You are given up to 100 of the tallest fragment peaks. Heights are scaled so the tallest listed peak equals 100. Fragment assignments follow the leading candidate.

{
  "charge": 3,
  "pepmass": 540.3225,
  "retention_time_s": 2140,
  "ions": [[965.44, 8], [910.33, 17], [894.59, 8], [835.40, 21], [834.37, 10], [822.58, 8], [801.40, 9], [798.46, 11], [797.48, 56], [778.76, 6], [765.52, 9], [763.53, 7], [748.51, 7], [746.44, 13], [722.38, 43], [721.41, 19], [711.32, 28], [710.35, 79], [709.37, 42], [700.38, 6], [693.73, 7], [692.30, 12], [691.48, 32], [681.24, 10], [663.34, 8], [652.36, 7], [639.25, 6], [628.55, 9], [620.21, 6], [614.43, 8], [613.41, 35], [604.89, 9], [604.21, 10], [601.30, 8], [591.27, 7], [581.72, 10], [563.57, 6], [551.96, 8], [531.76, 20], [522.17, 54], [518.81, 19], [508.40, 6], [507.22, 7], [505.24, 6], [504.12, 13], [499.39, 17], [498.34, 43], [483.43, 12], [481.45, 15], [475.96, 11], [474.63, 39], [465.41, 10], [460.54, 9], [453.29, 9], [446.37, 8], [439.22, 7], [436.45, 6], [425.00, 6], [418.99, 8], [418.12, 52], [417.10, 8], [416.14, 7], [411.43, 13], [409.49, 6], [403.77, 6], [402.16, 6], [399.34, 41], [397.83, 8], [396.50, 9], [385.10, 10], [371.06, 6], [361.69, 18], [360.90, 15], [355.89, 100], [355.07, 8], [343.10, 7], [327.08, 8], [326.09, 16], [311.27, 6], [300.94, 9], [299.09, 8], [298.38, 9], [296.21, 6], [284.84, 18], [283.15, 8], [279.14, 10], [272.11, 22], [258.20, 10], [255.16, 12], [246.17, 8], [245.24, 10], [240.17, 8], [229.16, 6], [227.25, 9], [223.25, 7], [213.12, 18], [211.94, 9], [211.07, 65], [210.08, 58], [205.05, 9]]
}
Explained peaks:
b2-H2O 240.17
y2-NH3 255.16
b2 258.20
y2 272.11
y3 385.10
y7++ 399.34
y4 498.34
y5 613.41
y5 iso1 614.43
b7 709.37
y6 710.35
y6 iso1 711.32
y7 797.48
y7 iso1 798.46
b8 822.58
y8 910.33
Interpretation: EKAGLPLISPDLIPR (prob. 0.99)
Formula: C74H127N19O21
Calculated mass: 1617.9454 Da
Intensity explained: 27%
Backbone bonds with an ion: 8 of 14
Source protein: NADH dehydrogenase [ubiquinone] 1 beta subcomplex subunit 11, mitochondrial (ndub-11, O44509)
Protein's organism: Caenorhabditis elegans
Neutral mass: 1617.946 Da
Residues the ladder does not order: E1-K2, A3-L7, P14-R15

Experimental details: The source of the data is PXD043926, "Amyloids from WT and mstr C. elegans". The biological source of the sample is Caenorhabditis elegans. Recorded for this sample: strain: N2; genotype: wild type; material: whole worms; time: young adult; extract: amyloid enrichment (water-recovered, NaCl-precipitated insoluble fraction). Proteins were cut into peptides with trypsin. Mass spectrometer: Orbitrap Fusion Lumos. Fragmentation method: HCD. Expect fragment mass errors of up to 0.5 m/z.